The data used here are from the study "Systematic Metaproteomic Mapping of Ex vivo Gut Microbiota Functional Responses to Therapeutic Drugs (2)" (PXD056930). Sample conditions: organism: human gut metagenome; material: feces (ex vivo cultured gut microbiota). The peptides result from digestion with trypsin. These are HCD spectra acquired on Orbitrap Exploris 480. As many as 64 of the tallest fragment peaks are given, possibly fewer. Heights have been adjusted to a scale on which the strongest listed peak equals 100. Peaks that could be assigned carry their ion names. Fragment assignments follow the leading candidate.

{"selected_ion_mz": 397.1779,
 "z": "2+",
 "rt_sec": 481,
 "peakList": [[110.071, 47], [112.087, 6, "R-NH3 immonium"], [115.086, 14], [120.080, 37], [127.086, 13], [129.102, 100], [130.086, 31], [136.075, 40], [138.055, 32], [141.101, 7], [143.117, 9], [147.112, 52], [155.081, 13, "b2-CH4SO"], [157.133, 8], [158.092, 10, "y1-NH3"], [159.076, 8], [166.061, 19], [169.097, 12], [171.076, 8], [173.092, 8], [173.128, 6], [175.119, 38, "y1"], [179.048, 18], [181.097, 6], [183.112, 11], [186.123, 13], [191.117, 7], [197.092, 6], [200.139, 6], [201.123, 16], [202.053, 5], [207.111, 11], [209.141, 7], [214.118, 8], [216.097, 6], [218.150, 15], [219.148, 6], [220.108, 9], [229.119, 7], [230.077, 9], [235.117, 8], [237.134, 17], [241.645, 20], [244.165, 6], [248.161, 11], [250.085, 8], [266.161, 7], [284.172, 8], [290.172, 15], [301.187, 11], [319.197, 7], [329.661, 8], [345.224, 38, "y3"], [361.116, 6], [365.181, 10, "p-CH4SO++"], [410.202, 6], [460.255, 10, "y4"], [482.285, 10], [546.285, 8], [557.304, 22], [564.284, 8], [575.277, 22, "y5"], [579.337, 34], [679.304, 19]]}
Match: AM(+15.99)DDGLR, probability 80% / something else, probability 20%
Observed mass: 792.341 Da